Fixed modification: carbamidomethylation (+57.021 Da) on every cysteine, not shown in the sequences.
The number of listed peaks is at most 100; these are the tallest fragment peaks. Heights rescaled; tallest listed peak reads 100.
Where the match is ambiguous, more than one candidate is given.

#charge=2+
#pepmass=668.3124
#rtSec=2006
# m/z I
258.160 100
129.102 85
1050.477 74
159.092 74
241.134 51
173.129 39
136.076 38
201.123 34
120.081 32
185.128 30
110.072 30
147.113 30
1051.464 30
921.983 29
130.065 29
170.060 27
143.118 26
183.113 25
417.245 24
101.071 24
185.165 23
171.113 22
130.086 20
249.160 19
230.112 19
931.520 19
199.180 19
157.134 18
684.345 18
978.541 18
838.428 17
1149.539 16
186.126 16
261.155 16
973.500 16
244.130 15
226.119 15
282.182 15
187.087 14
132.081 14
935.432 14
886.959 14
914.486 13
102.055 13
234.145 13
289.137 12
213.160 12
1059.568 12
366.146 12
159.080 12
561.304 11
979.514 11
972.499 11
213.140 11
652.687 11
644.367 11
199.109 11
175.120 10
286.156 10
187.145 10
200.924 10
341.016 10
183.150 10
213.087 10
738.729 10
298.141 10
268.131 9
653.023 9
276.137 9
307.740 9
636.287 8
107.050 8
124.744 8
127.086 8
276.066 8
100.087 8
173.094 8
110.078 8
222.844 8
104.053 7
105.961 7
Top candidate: WVDCMNLGVNK
Estimated probability: 0.99
Also possible: none found
Modified residues: only the fixed ones
Explained intensity: 31%
Protein: Haloacid dehalogenase-like hydrolase (ANACAC_00561, B0MAI6)
Location: 32-42
Protein's organism: Anaerostipes caccae
Residues the ladder does not order: C4-M5, N6-L7, G8-V9
Annotated peaks: {"104.053": "imm. M", "129.102": "y1-18", "130.086": "y1-17", "147.113": "y1", "159.092": "imm. W", "244.130": "y2-17", "258.160": "a2", "261.155": "y2", "286.156": "b2", "417.245": "y4", "644.367": "y6", "935.432": "y8", "1050.477": "y9", "1149.539": "y10"}

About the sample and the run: Species listed for the study: Anaerostipes caccae and Pseudoramibacter alactolyticus. Sample details: material: cells; time: mid-exponential phase. The digestion used trypsin. Fragmentation by HCD; spectra measured on Q Exactive.